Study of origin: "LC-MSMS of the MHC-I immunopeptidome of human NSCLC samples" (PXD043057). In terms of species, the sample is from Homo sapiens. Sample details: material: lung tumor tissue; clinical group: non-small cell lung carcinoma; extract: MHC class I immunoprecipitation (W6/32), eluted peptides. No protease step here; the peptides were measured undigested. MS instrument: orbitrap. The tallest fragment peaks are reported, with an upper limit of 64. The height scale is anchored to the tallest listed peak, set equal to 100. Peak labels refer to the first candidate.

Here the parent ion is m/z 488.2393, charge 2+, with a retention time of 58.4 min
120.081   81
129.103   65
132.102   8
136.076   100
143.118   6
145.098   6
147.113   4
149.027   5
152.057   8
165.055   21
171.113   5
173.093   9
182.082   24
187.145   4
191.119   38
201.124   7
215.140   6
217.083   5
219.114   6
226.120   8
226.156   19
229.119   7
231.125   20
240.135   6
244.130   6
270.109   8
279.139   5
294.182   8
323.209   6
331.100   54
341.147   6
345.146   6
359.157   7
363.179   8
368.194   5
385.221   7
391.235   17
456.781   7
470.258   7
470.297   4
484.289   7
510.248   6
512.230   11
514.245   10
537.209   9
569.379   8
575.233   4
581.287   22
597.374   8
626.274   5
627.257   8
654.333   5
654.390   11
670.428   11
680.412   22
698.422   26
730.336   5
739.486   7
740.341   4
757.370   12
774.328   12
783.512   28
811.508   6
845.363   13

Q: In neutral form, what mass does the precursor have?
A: Neutral mass = 2 × (m/z − 1.00728) = 974.464 Da.

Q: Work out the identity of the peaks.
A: y1+ = 132.102; y4+ = 514.245; y6+ = 757.370; b2+ = 219.114; b6+ = 730.336; y2-NH3+ = 229.119; y6-NH3+ = 740.341; b5-H2O+ = 581.287; a2+ = 191.119; internal DKHM = 512.230; immonium F = 120.081

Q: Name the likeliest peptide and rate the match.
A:
* AFDKHMNL: strong, 95%

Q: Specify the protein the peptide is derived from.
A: Small nuclear ribonucleoprotein-associated proteins B and B' (SNRPB, P14678), residues 33 to 40; number of other genes with the same peptide: 1.

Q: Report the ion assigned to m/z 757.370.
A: Assignment for m/z 757.370: y6+, i.e. the last 6 residues (DKHMNL), charge 1+.

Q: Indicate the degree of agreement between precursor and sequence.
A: Since the calculated m/z is 488.2395, the error works out to -0.3 ppm.